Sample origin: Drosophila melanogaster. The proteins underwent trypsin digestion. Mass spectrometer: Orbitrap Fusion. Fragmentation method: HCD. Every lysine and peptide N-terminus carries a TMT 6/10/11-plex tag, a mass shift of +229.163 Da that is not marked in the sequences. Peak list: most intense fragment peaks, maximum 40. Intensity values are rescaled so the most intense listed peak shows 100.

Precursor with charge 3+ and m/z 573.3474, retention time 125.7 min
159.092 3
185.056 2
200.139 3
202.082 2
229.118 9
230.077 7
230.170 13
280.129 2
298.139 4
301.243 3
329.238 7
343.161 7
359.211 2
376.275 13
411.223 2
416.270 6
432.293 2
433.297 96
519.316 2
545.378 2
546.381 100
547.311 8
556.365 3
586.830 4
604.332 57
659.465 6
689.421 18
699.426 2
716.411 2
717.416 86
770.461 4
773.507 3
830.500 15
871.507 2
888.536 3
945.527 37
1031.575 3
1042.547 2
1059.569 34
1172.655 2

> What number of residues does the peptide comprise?
12 residues long.

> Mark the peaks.
internal DN-CO 202.082; internal ID 229.118; internal DN 230.077; cleaved tag 230.170; a1 301.243; b1 329.238; internal IDN 343.161; y1 376.275; b2 416.270; y2 433.297; a3 519.316; y3 546.381; b3 547.311; b4 604.332; y4 659.465; a5 689.421; b5 717.416; y5 773.507; b6 830.500; y6-NH3 871.507; y6 888.536; b7 945.527; a8 1031.575; b8-NH3 1042.547; b8 1059.569; b9 1172.655

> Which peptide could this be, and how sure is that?
VSMGIIDNIIGK - 0.99